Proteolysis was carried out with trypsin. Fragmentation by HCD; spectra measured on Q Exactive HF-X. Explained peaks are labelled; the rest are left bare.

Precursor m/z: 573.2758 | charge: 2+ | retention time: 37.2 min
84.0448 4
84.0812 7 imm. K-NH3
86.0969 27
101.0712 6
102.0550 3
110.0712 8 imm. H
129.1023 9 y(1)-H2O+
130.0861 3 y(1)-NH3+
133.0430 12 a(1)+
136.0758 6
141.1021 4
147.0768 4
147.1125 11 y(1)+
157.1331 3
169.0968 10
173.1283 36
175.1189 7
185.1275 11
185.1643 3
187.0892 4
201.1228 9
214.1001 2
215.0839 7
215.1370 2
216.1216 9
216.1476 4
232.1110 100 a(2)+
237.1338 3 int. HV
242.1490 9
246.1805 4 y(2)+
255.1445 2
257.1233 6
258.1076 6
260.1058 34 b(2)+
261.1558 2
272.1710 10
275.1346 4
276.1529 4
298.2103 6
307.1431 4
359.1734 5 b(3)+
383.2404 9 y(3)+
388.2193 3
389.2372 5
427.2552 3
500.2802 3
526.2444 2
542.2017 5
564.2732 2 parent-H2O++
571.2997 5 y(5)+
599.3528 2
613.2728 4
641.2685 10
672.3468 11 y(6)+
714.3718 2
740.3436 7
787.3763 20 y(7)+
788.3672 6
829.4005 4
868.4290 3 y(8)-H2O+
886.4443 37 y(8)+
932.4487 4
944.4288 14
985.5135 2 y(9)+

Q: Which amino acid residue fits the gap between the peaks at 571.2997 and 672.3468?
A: The step is 101.0471; threonine (T) has residue mass 101.0477 and matches it.

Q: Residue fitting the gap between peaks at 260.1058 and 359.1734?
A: Spacing 99.0676 -> valine (V), residue mass 99.0684.

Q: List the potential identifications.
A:
1. C[Carbamidomethyl]VVDTGMHVK (prob. 99%)

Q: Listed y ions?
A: y1, y2, y3, y5, y6, y7, y8 and y9.

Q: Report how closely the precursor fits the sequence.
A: The computed m/z is 573.2757; the error is therefore +0.1 ppm.